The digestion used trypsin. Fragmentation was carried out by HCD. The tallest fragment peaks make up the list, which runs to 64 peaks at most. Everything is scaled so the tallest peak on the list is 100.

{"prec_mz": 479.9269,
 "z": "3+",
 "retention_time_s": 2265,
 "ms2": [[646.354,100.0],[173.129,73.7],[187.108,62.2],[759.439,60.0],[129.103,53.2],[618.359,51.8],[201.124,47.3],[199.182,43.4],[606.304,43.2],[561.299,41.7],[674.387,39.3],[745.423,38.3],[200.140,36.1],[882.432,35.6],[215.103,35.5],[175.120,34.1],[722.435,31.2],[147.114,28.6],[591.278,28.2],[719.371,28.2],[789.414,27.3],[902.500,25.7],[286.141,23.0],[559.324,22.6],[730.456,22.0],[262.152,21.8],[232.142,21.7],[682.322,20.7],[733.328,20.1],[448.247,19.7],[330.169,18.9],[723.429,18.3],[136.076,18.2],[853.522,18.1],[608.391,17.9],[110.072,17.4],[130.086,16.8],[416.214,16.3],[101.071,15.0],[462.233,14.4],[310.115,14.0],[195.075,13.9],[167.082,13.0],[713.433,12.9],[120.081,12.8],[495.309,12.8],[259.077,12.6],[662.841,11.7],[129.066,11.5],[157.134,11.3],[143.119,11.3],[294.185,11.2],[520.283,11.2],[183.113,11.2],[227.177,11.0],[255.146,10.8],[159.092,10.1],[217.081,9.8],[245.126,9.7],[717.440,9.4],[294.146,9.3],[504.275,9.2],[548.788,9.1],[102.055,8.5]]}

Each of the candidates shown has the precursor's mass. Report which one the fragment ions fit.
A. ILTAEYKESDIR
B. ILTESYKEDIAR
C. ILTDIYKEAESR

Best fit: C

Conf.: very strong
Peak labels: 175.120 y1, 262.152 y2, 462.233 y4, 591.278 y5, 719.371 y6, 882.432 y7, 606.304 y10^2, 662.841 y11^2, 227.177 b2, 245.126 y2-NH3, 199.182 a2, 102.055 Imm-E, 136.076 Imm-Y